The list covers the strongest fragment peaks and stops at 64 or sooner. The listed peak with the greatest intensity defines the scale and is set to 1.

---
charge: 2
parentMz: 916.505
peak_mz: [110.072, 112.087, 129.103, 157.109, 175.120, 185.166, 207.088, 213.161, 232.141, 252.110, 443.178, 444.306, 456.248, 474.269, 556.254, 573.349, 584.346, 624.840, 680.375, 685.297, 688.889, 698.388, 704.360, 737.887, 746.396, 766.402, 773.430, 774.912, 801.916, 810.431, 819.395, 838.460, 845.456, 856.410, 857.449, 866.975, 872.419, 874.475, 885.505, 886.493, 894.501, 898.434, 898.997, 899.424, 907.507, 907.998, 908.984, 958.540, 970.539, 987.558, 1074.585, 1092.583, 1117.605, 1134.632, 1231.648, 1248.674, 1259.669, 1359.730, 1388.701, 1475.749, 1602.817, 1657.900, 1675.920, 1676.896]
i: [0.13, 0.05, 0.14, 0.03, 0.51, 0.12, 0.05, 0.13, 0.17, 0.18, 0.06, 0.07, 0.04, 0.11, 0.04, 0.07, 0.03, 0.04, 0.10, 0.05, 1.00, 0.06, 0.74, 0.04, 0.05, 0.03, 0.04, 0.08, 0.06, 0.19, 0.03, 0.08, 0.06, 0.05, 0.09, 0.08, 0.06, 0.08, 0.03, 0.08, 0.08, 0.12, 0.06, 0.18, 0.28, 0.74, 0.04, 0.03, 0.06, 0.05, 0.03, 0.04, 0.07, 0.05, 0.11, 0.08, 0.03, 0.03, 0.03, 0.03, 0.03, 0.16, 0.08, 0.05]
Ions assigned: {"y1": 175.120, "y3": 444.306, "y4": 573.349, "y6": 773.430, "y7": 874.475, "y8": 987.558, "y9": 1134.632, "y10": 1248.674, "y10²⁺": 624.840, "y11²⁺": 688.889, "y12²⁺": 746.396, "y13²⁺": 774.912, "y14²⁺": 810.431, "y15²⁺": 866.975, "b2": 213.161, "b5": 456.248, "b6": 584.346, "b7": 698.388, "b8": 845.456, "b9": 958.540, "b12": 1259.669, "b13": 1388.701, "b15": 1657.900, "y1-H2O": 157.109, "y7-NH3": 857.449, "y8-NH3": 970.539, "y9-NH3": 1117.605, "y10-NH3": 1231.648, "y12-NH3²⁺": 737.887, "y13-NH3²⁺": 766.402, "y14-NH3": 1602.817, "y14-NH3²⁺": 801.916, "b7-H2O": 680.375, "a2": 185.166, "parent-H2O²⁺": 907.507, "parent-NH3²⁺": 907.998, "R-NH3 immonium": 112.087}
Candidates, best first:
#1 VLAGDKNFITAEELRR: 99%
Modifications: none
Chemical formula: C80H134N24O25
Calculated mass: 1830.9952 Da
From protein: Alpha-actinin-4 (ACTN4, O43707)
Protein positions: 854-869
Taxon: Homo sapiens
Precursor neutral mass: 1830.995 Da
Order not shown by the fragments: A11-E12, L14-R15

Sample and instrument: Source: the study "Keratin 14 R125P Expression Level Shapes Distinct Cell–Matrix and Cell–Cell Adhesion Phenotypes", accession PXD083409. This one is from Homo sapiens. Cells grown 72 h, crosslinked with DTBP, lysed in RIPA, cell bodies washed off, adhesion complexes scraped, acetone-precipitated, in-gel trypsin digested; nanoLC-MS/MS (UltiMate 3000, Q Exactive HF, 60 min gradient), Mascot/Scaffold spectral counting. Proteolysis was carried out with trypsin. The experiment used Q Exactive HF as its mass spectrometer.